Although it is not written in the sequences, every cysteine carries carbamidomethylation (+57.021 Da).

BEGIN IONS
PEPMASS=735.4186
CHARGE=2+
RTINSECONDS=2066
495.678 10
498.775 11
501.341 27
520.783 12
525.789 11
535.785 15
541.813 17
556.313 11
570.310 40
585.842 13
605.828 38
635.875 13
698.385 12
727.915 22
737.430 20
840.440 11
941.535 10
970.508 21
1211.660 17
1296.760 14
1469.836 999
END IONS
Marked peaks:
- 1469.836: precursor
- 570.310: b11++
- 605.828: b12++
- 501.341: y5
- 541.813: y10-NH3++
- 585.842: y11++
- 525.789: b10-H2O++
Leading candidate: AEVAALREEVAALK
Est. probability: 90%
Chemical formula: C64H112N18O21 | Calculated mass: 1468.8249 Da | Precursor error: -1.6 ppm | Bonds covered: 4 of 13 | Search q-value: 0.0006 | Protein: BMFP membrane fusogenic protein (CCNA_00526, A0A0H3C618) | Position in protein: 57-70 | Organism: Caulobacter vibrioides | Measured neutral mass: 1468.823 Da | Stretches of unproven order: A1-V3, A4-E9, V10-A11, L13-K14

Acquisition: The sample was prepared from Caulobacter vibrioides NA1000. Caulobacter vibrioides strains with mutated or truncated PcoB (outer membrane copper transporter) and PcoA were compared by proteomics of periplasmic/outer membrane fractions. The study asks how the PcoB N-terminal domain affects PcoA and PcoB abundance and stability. Recorded for this sample: strain: NA1000; medium: PYE. Enzymatic digestion was performed using trypsin. Instrument | timsTOF Pro.